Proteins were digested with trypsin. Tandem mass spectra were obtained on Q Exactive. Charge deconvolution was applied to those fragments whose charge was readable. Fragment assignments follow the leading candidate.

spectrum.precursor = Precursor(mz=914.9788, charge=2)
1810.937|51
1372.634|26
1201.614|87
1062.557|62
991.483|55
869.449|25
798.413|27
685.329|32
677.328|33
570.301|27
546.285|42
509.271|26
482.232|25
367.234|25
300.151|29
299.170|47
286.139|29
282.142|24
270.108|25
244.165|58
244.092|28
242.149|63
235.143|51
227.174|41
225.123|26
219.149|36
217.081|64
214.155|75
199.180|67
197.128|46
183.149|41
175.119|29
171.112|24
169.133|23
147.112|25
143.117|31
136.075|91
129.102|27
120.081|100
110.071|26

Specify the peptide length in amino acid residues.
Length: 17 residues.

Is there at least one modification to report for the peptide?
No.

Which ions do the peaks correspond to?
147.112 (y1 +K) | 244.165 (y2 +P) | 546.285 (y5 +STN) | 677.328 (y6 +M) | 991.483 (y9 +SQV) | 1201.614 (y11 +PI) | 242.149 (b2 +QL) | 299.170 (b3 +G) | 129.102 (y1-H2O) | 225.123 (b2-NH3) | 282.142 (b3-NH3) | 509.271 (b5-H2O) | 214.155 (a2) | 286.139 (int. GLD)

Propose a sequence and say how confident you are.
QLGLDTPISQVMSTNPK
Match confidence: near certain, 99%

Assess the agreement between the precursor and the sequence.
We calculate m/z 914.9773, so the error is +1.6 ppm.

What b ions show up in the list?
b2 and b3.

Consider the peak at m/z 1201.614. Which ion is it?
Peak m/z 1201.614 -> y11: the last 11 residues (PISQVMSTNPK), charge 1+.

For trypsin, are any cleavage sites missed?
Missed cleavages: none.